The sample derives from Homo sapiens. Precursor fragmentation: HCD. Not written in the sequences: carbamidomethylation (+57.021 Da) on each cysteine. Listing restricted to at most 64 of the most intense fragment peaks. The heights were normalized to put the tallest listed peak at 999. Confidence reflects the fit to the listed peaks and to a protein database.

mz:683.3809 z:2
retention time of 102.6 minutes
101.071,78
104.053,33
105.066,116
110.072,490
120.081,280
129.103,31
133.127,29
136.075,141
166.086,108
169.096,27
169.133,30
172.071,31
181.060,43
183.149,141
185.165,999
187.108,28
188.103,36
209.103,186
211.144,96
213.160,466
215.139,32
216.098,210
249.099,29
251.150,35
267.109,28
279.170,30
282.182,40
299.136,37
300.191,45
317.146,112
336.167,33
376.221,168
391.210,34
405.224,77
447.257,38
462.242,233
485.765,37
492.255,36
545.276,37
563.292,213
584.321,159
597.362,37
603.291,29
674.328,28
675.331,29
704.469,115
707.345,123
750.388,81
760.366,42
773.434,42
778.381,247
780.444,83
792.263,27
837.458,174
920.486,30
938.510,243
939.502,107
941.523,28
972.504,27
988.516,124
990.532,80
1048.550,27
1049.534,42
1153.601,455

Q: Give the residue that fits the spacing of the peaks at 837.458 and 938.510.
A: Observed difference: 101.052. Matching residue: threonine (T). Residue mass: 101.048.

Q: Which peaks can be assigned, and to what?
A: immonium Q = 101.071; immonium H = 110.072; immonium F = 120.081; y1 = 166.086; int AP = 169.096; int PI-CO = 183.149; a2 = 185.165; int VS = 187.108; int SQ-CO = 188.103; int HA = 209.103; int PI = 211.144; b2 = 213.160; int SQ = 216.098; y2 = 279.170; b3-H2O = 282.182; int SQT-H2O = 299.136; b3 = 300.191; int SQT = 317.146; y3 = 376.221; int GPVH = 391.210; int PVHA = 405.224; y4 = 447.257; y5 = 584.321; y7 = 780.444; y8 = 837.458; y9-H2O = 920.486; y9 = 938.510; b10 = 990.532; y10-H2O = 1048.550; y10-NH3 = 1049.534; y11 = 1153.601

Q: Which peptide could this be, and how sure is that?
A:
1) LVSQTGPVHAPIF (99%)

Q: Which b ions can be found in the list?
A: b2, b3 and b10.

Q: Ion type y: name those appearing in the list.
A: y1, y2, y3, y4, y5, y7, y8, y9 and y11.

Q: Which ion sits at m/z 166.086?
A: The signal at m/z 166.086 corresponds to y1, namely the last residue (F), charge 1+.